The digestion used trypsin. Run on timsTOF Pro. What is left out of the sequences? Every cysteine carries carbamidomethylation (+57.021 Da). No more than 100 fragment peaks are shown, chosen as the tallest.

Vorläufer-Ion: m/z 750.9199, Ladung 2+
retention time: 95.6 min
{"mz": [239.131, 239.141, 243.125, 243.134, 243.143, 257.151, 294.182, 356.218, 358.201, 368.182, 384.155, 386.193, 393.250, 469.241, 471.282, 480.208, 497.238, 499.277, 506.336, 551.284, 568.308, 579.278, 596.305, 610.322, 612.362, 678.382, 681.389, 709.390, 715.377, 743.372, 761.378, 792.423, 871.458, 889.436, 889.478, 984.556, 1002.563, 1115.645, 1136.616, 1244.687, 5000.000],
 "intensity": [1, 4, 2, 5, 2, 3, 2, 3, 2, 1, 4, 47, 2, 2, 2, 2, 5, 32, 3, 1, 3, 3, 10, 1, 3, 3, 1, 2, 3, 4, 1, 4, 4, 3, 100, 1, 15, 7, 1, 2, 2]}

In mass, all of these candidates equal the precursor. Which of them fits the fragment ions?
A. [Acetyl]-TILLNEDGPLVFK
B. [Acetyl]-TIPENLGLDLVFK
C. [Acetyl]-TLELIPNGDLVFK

C.

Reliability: 0.99
Identified fragments: b2-H2O 239.141 | internal-LE 243.134 | b2 257.151 | y2 294.182 | internal-LEL 356.218 | a3 358.201 | b3-H2O 368.182 | internal-PNGD 384.155 | b3 386.193 | y3 393.250 | a4 471.282 | internal-PNGDL 497.238 | b4 499.277 | y4 506.336 | internal-PNGDLV 596.305 | b5 612.362 | y6 678.382 | y7 792.423 | y8 889.478 | y9-H2O 984.556 | y9 1002.563 | y10 1115.645 | y11 1244.687